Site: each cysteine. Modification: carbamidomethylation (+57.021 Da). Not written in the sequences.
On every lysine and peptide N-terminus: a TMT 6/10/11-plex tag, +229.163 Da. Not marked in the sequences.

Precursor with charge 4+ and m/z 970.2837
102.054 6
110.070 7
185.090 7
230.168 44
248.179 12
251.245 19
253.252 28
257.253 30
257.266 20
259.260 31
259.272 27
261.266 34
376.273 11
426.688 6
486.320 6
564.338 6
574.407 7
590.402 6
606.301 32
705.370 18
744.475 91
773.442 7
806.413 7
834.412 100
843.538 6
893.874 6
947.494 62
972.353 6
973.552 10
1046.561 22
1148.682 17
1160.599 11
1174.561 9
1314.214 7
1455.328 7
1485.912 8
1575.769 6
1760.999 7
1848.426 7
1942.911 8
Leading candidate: NFDVELVNAENPSVSLTWQKPAHVPGTLK
Estimated confidence: 90%
Elemental formula: C168[13C]12H284N41[15N]3O50
Monoisotopic mass: 3877.1347 Da
Precursor error: -7.5 ppm
Matched intensity: 60%
Bond coverage: 11 of 28
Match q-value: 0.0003
Species: Mytilus galloprovincialis
Measured neutral mass: 3877.106 Da
Order taken from the database: N1-D3, A9-K20, P21-H23, P25-G26, T27-L28
Interpreted peaks:
376.27 y(1)
590.40 y(3)
744.48 y(5)
843.54 y(6)
1148.68 y(9)
606.30 b(3)
705.37 b(4)
834.41 b(5)
947.49 b(6)
1046.56 b(7)
1160.60 b(8)
806.41 a(5)
185.09 int. PS
486.32 int. QK
773.44 int. TWQK
102.05 imm(E)
110.07 imm(H)
230.17 tag ion

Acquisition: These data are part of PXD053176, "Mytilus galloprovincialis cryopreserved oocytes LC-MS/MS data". The biological source of the sample is Mytilus galloprovincialis. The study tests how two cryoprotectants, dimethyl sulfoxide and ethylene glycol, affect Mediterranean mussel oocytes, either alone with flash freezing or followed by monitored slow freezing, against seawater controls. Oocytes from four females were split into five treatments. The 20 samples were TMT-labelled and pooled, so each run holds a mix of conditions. The sample: material: oocytes; multiplexed conditions: seawater control, DMSO 1.5 M, ethylene glycol 1.5 M, each cryoprotectant with flash freezing or monitored slow freezing; fraction: 7. Cleavage enzyme: trypsin. The instrument used was LTQ Orbitrap Elite.